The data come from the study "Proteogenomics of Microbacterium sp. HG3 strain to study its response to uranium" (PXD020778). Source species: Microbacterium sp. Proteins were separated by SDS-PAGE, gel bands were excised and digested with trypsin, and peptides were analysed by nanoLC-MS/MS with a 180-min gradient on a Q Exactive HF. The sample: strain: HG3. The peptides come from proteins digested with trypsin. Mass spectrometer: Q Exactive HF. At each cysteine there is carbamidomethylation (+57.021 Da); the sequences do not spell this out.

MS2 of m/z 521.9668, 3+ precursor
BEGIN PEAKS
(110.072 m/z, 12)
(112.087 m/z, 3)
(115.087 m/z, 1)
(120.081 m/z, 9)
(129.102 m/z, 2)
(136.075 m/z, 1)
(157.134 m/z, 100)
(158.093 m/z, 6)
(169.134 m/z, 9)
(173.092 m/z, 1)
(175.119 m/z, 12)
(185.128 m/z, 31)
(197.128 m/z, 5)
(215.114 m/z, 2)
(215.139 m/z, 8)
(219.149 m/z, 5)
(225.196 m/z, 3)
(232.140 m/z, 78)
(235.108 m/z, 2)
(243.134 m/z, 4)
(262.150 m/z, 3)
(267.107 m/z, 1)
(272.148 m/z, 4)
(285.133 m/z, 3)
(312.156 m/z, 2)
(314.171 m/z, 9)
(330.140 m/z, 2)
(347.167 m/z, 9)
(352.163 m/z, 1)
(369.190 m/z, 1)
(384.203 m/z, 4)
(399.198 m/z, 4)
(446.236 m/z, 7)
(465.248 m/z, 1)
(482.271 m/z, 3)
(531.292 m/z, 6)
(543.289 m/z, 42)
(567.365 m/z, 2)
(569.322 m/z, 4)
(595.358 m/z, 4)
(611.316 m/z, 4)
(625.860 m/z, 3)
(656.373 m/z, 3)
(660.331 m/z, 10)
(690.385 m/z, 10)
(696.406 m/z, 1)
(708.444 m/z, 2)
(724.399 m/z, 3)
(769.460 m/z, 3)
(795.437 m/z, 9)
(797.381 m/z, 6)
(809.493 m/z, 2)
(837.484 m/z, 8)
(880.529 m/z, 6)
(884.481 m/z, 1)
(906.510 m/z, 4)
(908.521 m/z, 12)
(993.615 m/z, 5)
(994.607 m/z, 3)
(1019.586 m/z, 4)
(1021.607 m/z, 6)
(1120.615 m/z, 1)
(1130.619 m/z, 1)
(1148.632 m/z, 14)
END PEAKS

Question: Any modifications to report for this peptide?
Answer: No reportable modification.

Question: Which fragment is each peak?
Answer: y1 +R at 175.12, y2 +G at 232.14, y3 +D at 347.17, y4 +V at 446.24, y5 +P at 543.29, y5++ at 272.15, y6 +L at 656.37, y7 +L at 769.46, y8 +D at 884.48, y10++ +PR at 569.32, y11++ +I at 625.86, y12++ +E at 690.39, b2 +AI at 185.13, b3 +E at 314.17, b7 at 795.44, b8 +L at 908.52, b9 +L at 1021.61, y1-NH3 at 158.09, y2-NH3 at 215.11, y3-NH3 at 330.14, y10-NH3 at 1120.62, a2 at 157.13, a8 at 880.53, a9 at 993.62, PV-CO internal at 169.13, PV internal at 197.13, IE-CO internal at 215.14, IE internal at 243.13, PVD internal at 312.16, PRD internal at 369.19, IPRD internal at 482.27, PRDLL internal at 595.36, imm. R-NH3 at 112.09

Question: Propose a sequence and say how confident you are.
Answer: {"AIEIPRDLLPVDGR": "confident"}

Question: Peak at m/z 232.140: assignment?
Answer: The peak at m/z 232.140 comes from y2, that is, the last 2 residues (GR), charge 1+.

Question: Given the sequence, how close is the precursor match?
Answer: Calculation gives m/z 521.9666, hence an error of +0.3 ppm.